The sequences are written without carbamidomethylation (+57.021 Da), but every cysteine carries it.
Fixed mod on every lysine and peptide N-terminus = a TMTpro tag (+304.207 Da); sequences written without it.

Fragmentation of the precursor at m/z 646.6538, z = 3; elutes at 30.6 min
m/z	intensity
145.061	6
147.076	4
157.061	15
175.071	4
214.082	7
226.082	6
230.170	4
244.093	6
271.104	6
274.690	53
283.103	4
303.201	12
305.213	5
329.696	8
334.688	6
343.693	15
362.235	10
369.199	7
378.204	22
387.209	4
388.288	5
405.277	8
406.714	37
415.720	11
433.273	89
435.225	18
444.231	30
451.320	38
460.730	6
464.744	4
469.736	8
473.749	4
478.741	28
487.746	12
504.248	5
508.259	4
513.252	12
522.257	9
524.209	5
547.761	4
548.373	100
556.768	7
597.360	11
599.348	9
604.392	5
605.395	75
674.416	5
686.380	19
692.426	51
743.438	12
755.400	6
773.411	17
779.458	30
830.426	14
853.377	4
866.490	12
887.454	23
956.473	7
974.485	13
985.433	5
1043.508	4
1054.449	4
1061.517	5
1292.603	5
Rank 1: GAPS[Phospho]SSGGSSSSGPK, probability 75%; GAPSS[Phospho]SGGSSSSGPK, probability 20%
The peaks do not settle the modification site.
Observed mass: 1936.940 Da
Explained peaks for the first candidate: internal-SG at 145.061, internal-SS-CO at 147.076, internal-SS-H2O at 157.061, internal-SS at 175.071, y2^2 at 274.690, y3^2 at 303.201, tag ion at 305.213, b1 at 362.235, a2 at 405.277, b2 at 433.273, y1 at 451.320, y2 at 548.373, b4-H3PO4 at 599.348, y3 at 605.395, y4-H2O at 674.416, b5-H3PO4 at 686.380, y4 at 692.426, b6-H3PO4 at 773.411, y5 at 779.458, b7-H3PO4 at 830.426, b6-H2O at 853.377, y6 at 866.490, b8-H3PO4 at 887.454, b9-H3PO4 at 974.485, b8 at 985.433, b9-H2O at 1054.449, b10-H3PO4 at 1061.517, b13-H3PO4 at 1292.603

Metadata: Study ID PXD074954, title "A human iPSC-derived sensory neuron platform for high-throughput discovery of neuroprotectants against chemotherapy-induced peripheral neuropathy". Source species: Homo sapiens. The sample: run type: fraction series; extract: Fe-NTA phosphopeptide enrichment; fraction: 18. The proteins had been digested by trypsin. Fragment spectra were generated by HCD and measured on Orbitrap Ascend.